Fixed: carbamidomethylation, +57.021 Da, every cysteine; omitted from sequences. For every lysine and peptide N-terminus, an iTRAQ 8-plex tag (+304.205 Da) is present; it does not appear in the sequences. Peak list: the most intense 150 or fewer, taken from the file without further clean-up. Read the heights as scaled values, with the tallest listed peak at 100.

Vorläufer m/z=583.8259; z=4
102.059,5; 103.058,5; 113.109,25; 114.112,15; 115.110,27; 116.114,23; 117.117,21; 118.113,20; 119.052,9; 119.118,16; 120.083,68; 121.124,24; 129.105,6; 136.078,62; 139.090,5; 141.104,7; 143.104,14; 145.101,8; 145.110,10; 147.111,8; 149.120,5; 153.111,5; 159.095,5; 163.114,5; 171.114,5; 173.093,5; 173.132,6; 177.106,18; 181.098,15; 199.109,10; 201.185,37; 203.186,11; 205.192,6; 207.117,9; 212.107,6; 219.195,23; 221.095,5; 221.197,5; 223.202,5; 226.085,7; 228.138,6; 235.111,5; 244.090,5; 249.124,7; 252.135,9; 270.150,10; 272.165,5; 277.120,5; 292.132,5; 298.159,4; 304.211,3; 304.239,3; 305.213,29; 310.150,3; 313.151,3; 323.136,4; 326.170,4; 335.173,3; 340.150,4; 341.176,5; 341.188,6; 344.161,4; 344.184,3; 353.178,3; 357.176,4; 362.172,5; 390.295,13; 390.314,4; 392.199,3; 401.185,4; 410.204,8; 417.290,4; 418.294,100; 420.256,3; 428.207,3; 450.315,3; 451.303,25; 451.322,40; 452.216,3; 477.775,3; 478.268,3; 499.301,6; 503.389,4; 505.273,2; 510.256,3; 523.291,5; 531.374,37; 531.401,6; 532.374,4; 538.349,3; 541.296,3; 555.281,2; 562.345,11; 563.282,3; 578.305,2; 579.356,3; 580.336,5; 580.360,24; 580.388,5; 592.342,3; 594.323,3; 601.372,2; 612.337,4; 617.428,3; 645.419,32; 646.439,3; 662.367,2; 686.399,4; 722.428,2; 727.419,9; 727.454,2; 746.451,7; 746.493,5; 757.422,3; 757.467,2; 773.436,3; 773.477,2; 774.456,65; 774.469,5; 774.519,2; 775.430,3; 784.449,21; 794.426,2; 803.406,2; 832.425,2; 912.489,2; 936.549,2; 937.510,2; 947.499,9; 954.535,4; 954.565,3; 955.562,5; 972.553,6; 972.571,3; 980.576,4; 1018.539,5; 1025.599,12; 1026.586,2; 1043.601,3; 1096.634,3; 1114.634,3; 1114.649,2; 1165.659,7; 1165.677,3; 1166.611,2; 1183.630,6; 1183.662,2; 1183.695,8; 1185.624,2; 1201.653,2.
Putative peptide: IINEPTAASLAYGFEK
Match probability: 99%
Other possibilities: nothing close
Share of listed intensity explained: 44%; Bond coverage: 14 of 15; Observed mass: 2331.274 Da
Peak identities: [(113.109, "tag reporter"), (114.112, "tag reporter"), (115.110, "tag reporter"), (116.114, "tag reporter"), (117.117, "tag reporter"), (118.113, "tag reporter"), (119.118, "tag reporter"), (136.078, "immonium Y"), (305.213, "whole tag"), (357.176, "internal INE"), (390.295, "a1"), (418.294, "b1"), (451.322, "y1"), (503.389, "a2"), (531.374, "b2"), (532.374, "b2 isotope"), (541.296, "internal PTAASL"), (562.345, "y2-H2O"), (580.360, "y2"), (617.428, "a3"), (645.419, "b3"), (727.419, "y3"), (757.422, "b4-NH3"), (774.469, "b4"), (784.449, "y4"), (947.499, "y5"), (954.565, "b6-H2O"), (972.571, "b6"), (1018.539, "y6"), (1025.599, "b7-H2O"), (1026.586, "b7-NH3"), (1043.601, "b7"), (1096.634, "b8-H2O"), (1114.634, "b8"), (1183.662, "b9-H2O"), (1201.653, "b9")]

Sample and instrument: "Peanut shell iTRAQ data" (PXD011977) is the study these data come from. Sampled organism(s): Arachis hypogaea. The sample: run type: fraction series; material: shell; extract: high-pH reversed-phase peptide fraction; itraq channels: mixed treatment conditions. Digestion: trypsin. The spectra were recorded on TripleTOF 5600.